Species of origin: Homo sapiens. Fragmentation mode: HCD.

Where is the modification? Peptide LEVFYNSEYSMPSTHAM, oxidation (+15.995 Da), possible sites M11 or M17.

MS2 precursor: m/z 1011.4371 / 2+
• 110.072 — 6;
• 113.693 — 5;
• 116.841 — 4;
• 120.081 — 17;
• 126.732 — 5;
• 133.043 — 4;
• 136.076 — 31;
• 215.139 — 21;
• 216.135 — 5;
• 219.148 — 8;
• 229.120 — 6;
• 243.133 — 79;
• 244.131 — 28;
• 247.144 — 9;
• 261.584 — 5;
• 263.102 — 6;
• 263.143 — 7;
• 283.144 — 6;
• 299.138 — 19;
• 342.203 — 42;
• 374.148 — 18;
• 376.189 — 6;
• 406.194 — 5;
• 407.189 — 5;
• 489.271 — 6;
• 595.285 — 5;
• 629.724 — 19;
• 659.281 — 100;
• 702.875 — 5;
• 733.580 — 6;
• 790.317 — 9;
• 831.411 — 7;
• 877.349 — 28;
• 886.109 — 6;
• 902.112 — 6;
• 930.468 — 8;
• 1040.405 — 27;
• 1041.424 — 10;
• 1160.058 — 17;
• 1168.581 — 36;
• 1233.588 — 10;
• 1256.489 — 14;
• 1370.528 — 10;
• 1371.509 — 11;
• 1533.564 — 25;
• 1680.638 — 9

Result: site M17, LEVFYNSEYSMPSTHAM(ox). y3 at 374.148 and y6 at 659.281 can be matched with the modification on M17, but not with it on M11.

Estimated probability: 0.99
Peak identities:
110.072  imm. H
120.081  imm. F
136.076  imm. Y
215.139  a2
219.148  internal VF-CO
243.133  b2
247.144  internal VF
342.203  b3
374.148  y3
489.271  b4
659.281  y6
790.317  y7
877.349  y8
1040.405  y9
1256.489  y11
1370.528  y12
1680.638  y14